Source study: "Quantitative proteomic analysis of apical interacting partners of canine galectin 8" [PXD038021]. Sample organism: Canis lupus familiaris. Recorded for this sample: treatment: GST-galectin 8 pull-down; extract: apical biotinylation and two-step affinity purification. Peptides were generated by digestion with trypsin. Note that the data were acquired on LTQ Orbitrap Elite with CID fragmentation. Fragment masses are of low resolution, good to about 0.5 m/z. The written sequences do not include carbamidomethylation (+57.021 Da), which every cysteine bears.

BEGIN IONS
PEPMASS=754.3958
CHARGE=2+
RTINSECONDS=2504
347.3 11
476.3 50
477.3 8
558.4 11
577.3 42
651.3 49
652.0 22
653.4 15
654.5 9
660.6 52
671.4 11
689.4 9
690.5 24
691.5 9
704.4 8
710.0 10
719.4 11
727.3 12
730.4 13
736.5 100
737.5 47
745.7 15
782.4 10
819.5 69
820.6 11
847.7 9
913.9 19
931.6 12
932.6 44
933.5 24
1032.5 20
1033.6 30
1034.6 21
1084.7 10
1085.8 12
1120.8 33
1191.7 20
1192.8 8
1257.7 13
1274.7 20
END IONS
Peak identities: 347.3 [y3] | 476.3 [y4] | 477.3 [y4 isotope] | 558.4 [b6-H2O] | 577.3 [y5] | 660.6 [y12++] | 671.4 [b7-H2O] | 689.4 [b7] | 690.5 [y6] | 691.5 [y6 isotope] | 745.7 [precursor-H2O++] | 819.5 [y7] | 820.6 [y7 isotope] | 931.6 [b9] | 932.6 [y8] | 933.5 [y8 isotope] | 1032.5 [b10] | 1033.6 [y9] | 1034.6 [y9 isotope] | 1120.8 [y10] | 1191.7 [y11] | 1192.8 [y11 isotope] | 1257.7 [b12-NH3] | 1274.7 [b12]
Best candidate: STQASTLELTEISK
Confidence: 99%
Modifications: none; Elemental formula: C63H110N16O26; Monoisotopic mass: 1506.7777 Da; Bonds covered: 11 of 13; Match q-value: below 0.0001; Neutral mass: 1506.777 Da; Residues whose order the peaks leave open: S1-T2, S13-K14